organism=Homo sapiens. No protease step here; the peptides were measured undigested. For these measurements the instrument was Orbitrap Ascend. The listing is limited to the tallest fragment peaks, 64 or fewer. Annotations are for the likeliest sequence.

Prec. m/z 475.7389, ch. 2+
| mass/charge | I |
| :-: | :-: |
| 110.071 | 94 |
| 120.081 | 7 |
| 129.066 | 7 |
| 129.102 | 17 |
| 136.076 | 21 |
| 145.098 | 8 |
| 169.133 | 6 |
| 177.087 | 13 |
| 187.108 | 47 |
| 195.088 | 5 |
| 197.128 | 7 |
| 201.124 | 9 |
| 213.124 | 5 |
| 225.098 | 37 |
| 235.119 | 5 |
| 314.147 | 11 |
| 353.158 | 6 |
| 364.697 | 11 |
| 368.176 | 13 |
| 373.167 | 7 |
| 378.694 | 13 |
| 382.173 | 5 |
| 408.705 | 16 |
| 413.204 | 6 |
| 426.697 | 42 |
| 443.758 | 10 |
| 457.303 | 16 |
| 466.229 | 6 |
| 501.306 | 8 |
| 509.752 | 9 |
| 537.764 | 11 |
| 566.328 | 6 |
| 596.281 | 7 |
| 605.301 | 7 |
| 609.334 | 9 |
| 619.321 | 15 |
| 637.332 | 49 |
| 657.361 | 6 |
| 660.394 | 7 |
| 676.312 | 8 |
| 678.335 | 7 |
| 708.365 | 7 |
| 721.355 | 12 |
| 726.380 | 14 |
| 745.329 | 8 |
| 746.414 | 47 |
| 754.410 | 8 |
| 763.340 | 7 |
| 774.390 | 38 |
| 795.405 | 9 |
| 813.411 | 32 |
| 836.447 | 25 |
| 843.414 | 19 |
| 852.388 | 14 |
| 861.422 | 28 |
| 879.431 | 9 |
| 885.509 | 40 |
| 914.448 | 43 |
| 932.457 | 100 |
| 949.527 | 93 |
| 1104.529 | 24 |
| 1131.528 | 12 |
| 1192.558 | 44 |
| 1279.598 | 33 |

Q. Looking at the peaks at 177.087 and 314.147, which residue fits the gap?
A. Measured gap 137.060 versus residue mass 137.059: a match to histidine (H).

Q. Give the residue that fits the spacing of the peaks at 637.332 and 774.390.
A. The gap comes to 137.058. The residue that fits is histidine (H), residue mass 137.059.

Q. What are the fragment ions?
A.
177.087 y(2)
314.147 y(3)
726.380 y(7)
813.411 y(8)
225.098 b(2)
637.332 b(6)
774.390 b(7)
861.422 b(8)
353.158 y(4)-18
708.365 y(7)-18
795.405 y(8)-18
619.321 b(6)-18
378.694 b(7)-18^2
843.414 b(8)-18
609.334 a(6)
110.071 imm. H

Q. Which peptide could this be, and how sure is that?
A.
1) HSLELGHSA	0.99

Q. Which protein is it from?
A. Phosphoinositide 3-kinase regulatory subunit 5 (PIK3R5, Q8WYR1), residues 693 to 701.

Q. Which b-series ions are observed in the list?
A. b2, b6, b7 and b8.

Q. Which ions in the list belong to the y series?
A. y2, y3, y7 and y8.